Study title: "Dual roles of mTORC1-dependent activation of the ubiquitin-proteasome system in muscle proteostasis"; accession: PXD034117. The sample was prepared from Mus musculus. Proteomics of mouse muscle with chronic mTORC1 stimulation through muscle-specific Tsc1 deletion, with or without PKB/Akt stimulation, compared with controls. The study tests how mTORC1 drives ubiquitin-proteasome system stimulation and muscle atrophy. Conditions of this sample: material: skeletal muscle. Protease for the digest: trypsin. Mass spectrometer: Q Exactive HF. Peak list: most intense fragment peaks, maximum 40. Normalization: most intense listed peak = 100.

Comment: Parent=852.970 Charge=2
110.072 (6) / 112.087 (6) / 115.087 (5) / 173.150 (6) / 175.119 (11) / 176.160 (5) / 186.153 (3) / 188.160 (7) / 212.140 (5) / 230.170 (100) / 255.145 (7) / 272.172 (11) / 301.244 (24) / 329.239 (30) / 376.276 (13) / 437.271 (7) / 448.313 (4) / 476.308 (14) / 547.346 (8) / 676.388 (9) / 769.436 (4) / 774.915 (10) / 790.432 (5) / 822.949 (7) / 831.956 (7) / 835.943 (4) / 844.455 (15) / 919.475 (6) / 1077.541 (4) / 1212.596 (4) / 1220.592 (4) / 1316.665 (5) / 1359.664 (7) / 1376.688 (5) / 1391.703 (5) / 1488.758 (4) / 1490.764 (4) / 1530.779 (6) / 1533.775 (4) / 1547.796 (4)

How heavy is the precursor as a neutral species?
It is 1703.925 Da, since (m/z − 1.00728) × 2 gives that value.

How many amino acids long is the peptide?
Residue count: 13.

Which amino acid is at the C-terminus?
Arginine (R)

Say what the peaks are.
112.087 immonium R-NH3, 175.119 y1, 230.170 whole tag, 255.145 y2-NH3, 272.172 y2, 301.244 a1, 329.239 b1, 448.313 a2, 476.308 b2, 547.346 b3, 676.388 b4, 769.436 y7-NH3, 790.432 b5, 844.455 precursor-NH3++, 919.475 b6, 1077.541 b8, 1212.596 y11-NH3, 1359.664 y12-NH3, 1376.688 y12

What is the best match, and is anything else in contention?
(tmt)-VFAENETGLSRPR
ID confidence: 99%
Not ruled out: none found